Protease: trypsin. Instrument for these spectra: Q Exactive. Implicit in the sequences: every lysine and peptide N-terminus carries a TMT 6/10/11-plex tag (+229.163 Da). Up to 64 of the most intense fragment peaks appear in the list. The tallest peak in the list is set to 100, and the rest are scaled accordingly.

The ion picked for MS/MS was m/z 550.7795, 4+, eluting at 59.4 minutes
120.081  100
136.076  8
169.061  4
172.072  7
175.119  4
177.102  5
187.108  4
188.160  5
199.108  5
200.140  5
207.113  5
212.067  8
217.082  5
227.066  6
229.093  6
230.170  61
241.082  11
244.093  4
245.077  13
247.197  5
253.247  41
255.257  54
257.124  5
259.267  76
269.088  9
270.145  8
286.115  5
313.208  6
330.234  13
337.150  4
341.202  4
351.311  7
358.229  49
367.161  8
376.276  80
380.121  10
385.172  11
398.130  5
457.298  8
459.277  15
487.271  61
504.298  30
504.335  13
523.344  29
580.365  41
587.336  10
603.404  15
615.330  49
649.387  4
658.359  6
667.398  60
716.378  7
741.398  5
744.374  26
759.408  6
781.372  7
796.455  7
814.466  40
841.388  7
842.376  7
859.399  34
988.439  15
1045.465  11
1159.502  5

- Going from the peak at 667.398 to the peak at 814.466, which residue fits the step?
  The gap amounts to 147.068; the matching residue is phenylalanine (F) at residue mass 147.068.

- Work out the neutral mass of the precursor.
  Computed: 2199.089 Da. Method: (m/z − 1.00728) × 4.

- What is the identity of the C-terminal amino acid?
  That is lysine (K).

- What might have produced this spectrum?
  QEQEN(deam)EGNNIFSGFK
Estimated confidence: secure, 99%
Not ruled out: none found

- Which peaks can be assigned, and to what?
  imm(F) = 120.081 | internal GN = 172.072 | internal EN(deam)-CO = 217.082 | internal EN(deam)-H2O = 227.066 | internal NN = 229.093 | tag ion = 230.170 | internal EN(deam) = 245.077 | internal GNN = 286.115 | a1 = 330.234 | b1 = 358.229 | y1 = 376.276 | a2 = 459.277 | b2 = 487.271 | y2 = 523.344 | y3 = 580.365 | a3 = 587.336 | b3 = 615.330 | y4-H2O = 649.387 | y4 = 667.398 | a4 = 716.378 | b4 = 744.374 | y5-H2O = 796.455 | y5 = 814.466 | b5-H2O = 841.388 | b5-NH3 = 842.376 | b5 = 859.399 | b6 = 988.439 | b7 = 1045.465 | b8 = 1159.502

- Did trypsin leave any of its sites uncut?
  Zero.